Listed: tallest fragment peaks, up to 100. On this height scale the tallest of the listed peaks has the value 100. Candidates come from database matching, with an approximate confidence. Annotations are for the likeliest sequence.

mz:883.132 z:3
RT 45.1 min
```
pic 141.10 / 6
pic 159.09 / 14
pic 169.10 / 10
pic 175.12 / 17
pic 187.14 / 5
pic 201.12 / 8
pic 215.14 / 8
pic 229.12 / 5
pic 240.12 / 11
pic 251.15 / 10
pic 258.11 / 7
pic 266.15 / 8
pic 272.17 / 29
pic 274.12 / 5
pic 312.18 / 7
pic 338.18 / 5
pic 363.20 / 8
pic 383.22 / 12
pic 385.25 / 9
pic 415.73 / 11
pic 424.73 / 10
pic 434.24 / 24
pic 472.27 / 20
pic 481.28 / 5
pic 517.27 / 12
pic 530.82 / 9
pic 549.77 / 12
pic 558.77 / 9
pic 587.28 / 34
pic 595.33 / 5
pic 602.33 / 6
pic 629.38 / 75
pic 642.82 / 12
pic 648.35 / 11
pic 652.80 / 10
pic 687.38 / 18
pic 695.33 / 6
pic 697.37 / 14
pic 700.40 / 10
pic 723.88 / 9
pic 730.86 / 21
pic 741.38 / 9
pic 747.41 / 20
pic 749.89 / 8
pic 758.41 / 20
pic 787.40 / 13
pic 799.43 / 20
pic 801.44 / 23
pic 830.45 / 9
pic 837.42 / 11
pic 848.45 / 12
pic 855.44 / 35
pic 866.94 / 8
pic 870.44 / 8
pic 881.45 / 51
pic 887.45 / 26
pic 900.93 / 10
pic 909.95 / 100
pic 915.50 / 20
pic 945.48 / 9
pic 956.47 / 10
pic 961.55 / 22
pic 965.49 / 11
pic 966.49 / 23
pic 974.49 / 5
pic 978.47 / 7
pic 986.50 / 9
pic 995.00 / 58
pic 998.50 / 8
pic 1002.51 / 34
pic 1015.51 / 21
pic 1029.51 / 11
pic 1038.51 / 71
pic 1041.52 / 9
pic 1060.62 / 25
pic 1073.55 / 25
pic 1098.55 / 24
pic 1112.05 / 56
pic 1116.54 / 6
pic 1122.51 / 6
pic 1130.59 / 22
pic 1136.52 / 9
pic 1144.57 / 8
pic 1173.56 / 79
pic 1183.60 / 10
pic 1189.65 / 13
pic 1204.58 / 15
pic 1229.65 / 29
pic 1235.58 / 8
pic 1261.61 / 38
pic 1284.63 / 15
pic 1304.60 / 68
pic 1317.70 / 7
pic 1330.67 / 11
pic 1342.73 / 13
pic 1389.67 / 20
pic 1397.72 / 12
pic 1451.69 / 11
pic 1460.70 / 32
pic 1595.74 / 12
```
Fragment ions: 175.12 [y_1 +R] | 272.17 [y_2 +P] | 385.25 [y_3 +L] | 629.38 [y_5 +PF] | 915.50 [y_8 +NTA] | 1130.59 [y_10 +NT] | 1330.67 [y_12 +EA] | 251.15 [b_2 +HL] | 338.18 [b_3 +S] | 648.35 [b_6 +PNV] | 747.41 [b_7 +V] | 848.45 [b_8 +T] | 424.73 [b_8^2] | 961.55 [b_9 +L] | 481.28 [b_9^2] | 1060.62 [b_10 +V] | 530.82 [b_10^2] | 1189.65 [b_11 +E] | 595.33 [b_11^2] | 1317.70 [b_12 +Q] | 723.88 [b_13^2 +E] | 866.94 [b_16^2 +ANT] | 974.49 [b_18^2 +NT] | 1183.60 [y_11-18] | 1098.55 [y_20-17^2] | 830.45 [b_8-18] | 415.73 [b_8-18^2] | 472.27 [b_9-18^2] | 965.49 [b_18-18^2]
What it could be: {"HLSPNVVTLVEQEANTNTAPFLPR": 0.99}
Modifications: none
Theoretical neutral mass: 2646.3766 Da
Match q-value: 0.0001
Observed mass: 2646.374 Da
Order taken from the database: H1-L2, P4-V6, N15-T16, N17-T18, P20-F21

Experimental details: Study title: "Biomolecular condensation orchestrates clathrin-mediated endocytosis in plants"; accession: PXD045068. Taxonomy: Arabidopsis thaliana. Sample details: strain: PSB-D; material: cell suspension culture. The protease here was trypsin. Spectra from Q Exactive.